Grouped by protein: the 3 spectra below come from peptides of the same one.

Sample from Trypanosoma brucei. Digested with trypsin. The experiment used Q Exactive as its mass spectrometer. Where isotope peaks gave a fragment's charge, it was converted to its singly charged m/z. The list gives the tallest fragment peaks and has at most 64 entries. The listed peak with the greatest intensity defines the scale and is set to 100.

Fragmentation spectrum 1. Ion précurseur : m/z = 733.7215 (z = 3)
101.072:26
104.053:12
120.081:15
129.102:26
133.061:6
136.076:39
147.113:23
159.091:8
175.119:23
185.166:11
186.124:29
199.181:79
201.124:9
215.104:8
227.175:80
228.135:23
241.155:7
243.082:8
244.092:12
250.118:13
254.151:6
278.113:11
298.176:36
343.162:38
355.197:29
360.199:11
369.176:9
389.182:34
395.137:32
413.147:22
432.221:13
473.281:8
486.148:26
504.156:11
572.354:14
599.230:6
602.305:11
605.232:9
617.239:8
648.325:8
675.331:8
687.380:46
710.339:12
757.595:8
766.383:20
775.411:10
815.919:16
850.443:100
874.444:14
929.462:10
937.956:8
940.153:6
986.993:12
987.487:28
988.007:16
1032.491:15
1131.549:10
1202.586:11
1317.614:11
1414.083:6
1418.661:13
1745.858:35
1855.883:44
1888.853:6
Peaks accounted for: Q immonium = 101.072, y1-18 = 129.102, y1 = 147.113, a2 = 199.181, b2 = 227.175, internal VQD = 343.162, y5 = 675.331, y13(2+) = 766.383, y14(2+) = 815.919, y17(2+) = 986.993, y17(2+) 13C = 987.487, y8 = 1032.491, y9 = 1131.549, y10 = 1202.586, y11 = 1317.614, y12 = 1418.661, y15 = 1745.858, y16-18 = 1855.883
Candidate sequences: {"LLVQDVLTDAVEEVEQRDK": 0.99}

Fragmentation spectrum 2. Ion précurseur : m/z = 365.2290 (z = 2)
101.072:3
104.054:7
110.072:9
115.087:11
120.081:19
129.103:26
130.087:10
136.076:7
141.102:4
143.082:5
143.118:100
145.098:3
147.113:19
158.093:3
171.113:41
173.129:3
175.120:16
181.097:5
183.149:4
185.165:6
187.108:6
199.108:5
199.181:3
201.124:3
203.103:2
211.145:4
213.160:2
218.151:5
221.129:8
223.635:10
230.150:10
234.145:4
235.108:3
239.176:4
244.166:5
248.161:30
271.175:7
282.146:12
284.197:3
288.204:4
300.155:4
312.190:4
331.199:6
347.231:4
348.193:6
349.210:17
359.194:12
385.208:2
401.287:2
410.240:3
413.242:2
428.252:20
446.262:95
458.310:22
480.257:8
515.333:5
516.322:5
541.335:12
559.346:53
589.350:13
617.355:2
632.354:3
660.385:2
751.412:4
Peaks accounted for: y1-18 = 129.103, y1-17 = 130.087, a2 = 143.118, y1 = 147.113, b2 = 171.113, internal PT-18 = 181.097, internal LP-28 = 183.149, internal PT = 199.108, internal TT = 203.103, internal LP = 211.145, y4(2+) = 223.635, y2-18 = 230.150, y2 = 248.161, y5-18(2+) = 271.175, internal PTT-18 = 282.146, b3 = 284.197, internal PTT = 300.155, internal LPT = 312.190, y3-18 = 331.199, y3 = 349.210, internal LPTT = 413.242, y4-18 = 428.252, y4 = 446.262, y5-18 = 541.335, y5 = 559.346
Candidate sequences: {"GLLPTTK": 0.98}

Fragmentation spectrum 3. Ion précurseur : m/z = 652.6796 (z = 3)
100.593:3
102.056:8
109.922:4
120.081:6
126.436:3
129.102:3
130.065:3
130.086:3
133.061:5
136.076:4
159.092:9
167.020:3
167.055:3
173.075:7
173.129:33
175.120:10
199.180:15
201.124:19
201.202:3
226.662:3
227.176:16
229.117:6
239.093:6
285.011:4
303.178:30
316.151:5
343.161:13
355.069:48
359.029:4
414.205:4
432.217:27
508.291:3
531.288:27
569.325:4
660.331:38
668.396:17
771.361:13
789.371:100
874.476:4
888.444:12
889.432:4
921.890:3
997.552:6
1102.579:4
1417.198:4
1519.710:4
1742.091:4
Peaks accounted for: E immonium = 102.056, y1 = 175.120, a2 = 199.180, internal VE-28 = 201.124, b2 = 227.176, internal VE = 229.117, y2 = 303.178, internal VQD = 343.161, y3-18 = 414.205, y3 = 432.217, y4 = 531.288, b5 = 569.325, y5 = 660.331, b6 = 668.396, y6-18 = 771.361, y6 = 789.371, y7 = 888.444, b9 = 997.552
Candidate sequences: {"LLVQDVLTDAVEEVEQR": 0.99}

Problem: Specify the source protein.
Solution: Intraflagellar transport protein 80 (Tb10.61.1560, Q388A9).

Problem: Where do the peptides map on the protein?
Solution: LLVQDVLTDAVEEVEQR (329-345), LLVQDVLTDAVEEVEQRDK (329-347), GLLPTTK (552-558).

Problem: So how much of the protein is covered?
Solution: Out of 782 residues, 26; that is 3%.